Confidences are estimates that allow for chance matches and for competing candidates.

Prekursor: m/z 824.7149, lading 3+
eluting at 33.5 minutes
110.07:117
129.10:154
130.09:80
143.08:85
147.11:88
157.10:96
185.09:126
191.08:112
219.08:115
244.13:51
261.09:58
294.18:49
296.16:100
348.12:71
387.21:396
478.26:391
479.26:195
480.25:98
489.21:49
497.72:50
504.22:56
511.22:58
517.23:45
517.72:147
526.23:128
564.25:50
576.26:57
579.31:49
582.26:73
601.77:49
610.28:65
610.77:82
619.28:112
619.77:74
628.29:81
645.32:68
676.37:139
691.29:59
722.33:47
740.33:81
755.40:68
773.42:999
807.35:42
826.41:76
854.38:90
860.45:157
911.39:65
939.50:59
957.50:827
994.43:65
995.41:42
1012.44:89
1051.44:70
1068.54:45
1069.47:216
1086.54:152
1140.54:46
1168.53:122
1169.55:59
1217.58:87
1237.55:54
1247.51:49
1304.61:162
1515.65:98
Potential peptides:
1. GQTHSAGTNGTGVSMEPSPPTPSFK, probability 0.99
Modified residues: none | Backbone bonds with an ion: 18 of 24 | Protein: Spermatogenesis-associated serine-rich protein 2 (SPATS2, Q86XZ4) | Location: 503-527 | Taxon: Homo sapiens | Neutral mass: 2471.123 Da | Stretches of unproven order: G1-S5, G7-T8, P22-S23
What each peak is: y7+ (773.42), y9+ (957.50), y7++ (387.21), y4+ (478.26), b12+ (1069.47), y9++ (479.26), y12+ (1304.61), y8+ (860.45), y1-H2O+ (129.10), y10+ (1086.54), y6+ (676.37), b12-H2O++ (526.23), internal PS (185.09), b13+ (1168.53), imm(H) (110.07), internal SM (219.08), b14-H2O++ (619.28), internal SM-CO (191.08), internal PPT (296.16), b16+ (1515.65), internal PSPPT (480.25), internal GV (157.10), b9+ (854.38), b11+ (1012.44), y1+ (147.11), y11+ (1217.58), b8+ (740.33), b14++ (628.29), y1-NH3+ (130.09), b14-NH3++ (619.77), b6+ (582.26), internal SME (348.12), b12-H2O+ (1051.44), y7-H2O+ (755.40), b10+ (911.39), b11-H2O+ (994.43), y9-H2O+ (939.50), internal ME (261.09), b5+ (511.22), b13-NH3++ (576.26), b14-H2O+ (1237.55), internal GVS (244.13), b11-H2O++ (497.72), b6-H2O+ (564.25), y2+ (294.18), y5+ (579.31), b8-H2O+ (722.33), a13+ (1140.54), y10-H2O+ (1068.54), b11-NH3+ (995.41)

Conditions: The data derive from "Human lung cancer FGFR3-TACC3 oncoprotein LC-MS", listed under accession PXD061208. Organism: Homo sapiens. Sample conditions: strain: A549; material: cell lysate immunoprecipitate; genotype: FGFR3 overexpression; extract: anti-FLAG immunoprecipitation. Cleavage enzyme: trypsin. Fragmentation: HCD; instrument: Orbitrap Exploris 480.